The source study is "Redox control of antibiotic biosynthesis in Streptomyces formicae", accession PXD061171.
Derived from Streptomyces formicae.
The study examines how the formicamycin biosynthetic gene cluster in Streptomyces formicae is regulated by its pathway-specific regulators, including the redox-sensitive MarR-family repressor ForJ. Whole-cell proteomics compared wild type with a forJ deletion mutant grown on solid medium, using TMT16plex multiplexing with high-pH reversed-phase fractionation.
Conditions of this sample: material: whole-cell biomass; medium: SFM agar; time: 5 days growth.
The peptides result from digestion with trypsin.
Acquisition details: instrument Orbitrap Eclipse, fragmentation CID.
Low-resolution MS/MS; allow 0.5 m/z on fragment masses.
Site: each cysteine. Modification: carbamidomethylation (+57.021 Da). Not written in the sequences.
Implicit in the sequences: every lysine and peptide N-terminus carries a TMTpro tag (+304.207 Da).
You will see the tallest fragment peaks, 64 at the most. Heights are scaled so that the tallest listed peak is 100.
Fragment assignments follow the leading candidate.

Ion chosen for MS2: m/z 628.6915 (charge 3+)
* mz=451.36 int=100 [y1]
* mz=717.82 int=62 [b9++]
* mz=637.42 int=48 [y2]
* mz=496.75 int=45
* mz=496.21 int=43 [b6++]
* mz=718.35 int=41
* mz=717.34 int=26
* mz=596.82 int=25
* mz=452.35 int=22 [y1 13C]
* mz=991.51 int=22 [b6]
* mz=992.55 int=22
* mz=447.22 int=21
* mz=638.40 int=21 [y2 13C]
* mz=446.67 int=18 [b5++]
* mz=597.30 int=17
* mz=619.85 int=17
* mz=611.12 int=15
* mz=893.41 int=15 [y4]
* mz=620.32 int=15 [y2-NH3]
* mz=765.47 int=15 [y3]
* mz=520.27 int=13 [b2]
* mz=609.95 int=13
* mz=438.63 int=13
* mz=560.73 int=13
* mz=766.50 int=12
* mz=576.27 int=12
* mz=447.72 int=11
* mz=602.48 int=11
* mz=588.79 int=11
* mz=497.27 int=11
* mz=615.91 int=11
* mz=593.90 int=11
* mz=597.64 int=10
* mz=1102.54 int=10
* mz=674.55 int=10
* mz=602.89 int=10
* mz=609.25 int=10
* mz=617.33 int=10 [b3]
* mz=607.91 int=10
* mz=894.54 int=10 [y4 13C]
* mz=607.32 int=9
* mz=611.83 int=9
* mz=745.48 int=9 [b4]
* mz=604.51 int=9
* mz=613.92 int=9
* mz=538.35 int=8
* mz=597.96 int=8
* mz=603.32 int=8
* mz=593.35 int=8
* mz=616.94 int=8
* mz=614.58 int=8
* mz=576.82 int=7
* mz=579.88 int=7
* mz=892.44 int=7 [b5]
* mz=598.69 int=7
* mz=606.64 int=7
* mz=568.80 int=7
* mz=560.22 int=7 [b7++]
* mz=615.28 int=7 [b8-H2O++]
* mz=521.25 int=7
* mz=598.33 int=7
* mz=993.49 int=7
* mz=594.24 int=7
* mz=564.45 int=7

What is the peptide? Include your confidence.
SQPQFVQQWK - 0.99

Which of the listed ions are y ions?
y1, y2, y3 and y4.

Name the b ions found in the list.
b2, b3, b4, b5, b6, b7 and b9.

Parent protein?
Fatty acid ABC transporter ATP-binding/permease protein (KY5_2523, A0A291Q736), residues 239 to 248.